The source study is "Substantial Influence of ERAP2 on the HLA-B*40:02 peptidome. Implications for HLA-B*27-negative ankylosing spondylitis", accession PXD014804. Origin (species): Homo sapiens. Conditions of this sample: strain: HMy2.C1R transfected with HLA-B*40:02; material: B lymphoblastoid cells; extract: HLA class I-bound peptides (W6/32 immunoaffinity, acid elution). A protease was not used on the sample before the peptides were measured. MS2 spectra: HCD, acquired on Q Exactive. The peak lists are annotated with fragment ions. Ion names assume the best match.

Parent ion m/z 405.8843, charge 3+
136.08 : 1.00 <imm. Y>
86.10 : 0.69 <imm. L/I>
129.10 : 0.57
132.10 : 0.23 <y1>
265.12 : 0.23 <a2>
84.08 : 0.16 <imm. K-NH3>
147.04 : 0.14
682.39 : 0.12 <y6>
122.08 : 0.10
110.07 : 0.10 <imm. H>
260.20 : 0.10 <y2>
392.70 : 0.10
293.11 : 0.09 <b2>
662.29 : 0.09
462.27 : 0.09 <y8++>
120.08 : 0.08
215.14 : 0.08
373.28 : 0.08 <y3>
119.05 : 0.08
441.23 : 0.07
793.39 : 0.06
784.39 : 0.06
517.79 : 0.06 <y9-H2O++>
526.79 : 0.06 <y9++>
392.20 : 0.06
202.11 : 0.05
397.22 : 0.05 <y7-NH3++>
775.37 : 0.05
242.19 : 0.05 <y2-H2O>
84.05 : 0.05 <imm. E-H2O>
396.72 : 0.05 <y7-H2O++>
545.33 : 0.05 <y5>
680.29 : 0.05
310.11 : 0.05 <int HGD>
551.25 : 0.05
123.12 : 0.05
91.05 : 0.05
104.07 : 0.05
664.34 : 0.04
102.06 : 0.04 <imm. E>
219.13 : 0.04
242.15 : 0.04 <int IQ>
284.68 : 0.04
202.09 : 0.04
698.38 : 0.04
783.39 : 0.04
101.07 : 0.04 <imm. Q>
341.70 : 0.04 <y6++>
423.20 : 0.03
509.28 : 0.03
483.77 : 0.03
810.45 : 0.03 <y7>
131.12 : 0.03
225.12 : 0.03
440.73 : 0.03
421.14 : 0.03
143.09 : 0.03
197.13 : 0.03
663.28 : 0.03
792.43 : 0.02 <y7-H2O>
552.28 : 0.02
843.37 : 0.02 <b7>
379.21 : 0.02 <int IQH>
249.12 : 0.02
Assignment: YEIQHGDLKL
Conf.: secure
Mods: none | Precursor mass error: +1.3 ppm | Bond coverage: 8 of 9 | Protein match: Dynein axonemal assembly factor 10 (DNAAF10, Q96MX6) | Protein positions: 49-58 | Residues whose order the peaks leave open: G6-D7